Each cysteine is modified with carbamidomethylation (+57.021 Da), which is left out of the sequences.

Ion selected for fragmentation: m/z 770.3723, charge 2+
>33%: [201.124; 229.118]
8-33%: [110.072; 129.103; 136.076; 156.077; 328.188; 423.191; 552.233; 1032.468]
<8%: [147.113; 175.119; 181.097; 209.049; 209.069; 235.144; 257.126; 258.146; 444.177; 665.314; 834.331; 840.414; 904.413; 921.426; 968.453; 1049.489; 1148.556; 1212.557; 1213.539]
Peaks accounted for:
- y1+, 147.113
- y3+, 423.191
- y4+, 552.233
- y5+, 665.314
- y7+, 921.426
- y8+, 1049.489
- y9+, 1212.557
- b2+, 229.118
- b3+, 328.188
- y1-H2O+, 129.103
- y2-H2O+, 258.146
- y7-NH3+, 904.413
- y8-NH3+, 1032.468
- y9-CH4SO+, 1148.556
- a2+, 201.124
- internal QQ, 257.126
- imm Y, 136.076
Sequences that fit:
  VEVYQQQIEM(+15.99)EK 0.99
Modified residues: oxidation on M10 | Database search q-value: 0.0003 | Protein match: Microtubule-actin cross-linking factor 1, isoforms 6/7 (MACF1, O94854) | Species: Homo sapiens | Stretches of unproven order: V1-E2, M10-E11

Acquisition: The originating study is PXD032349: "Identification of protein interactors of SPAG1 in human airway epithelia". Derived from Homo sapiens. Enzymatic digestion was performed using trypsin. The measurements used Q Exactive HF as the mass spectrometer and HCD for fragmentation.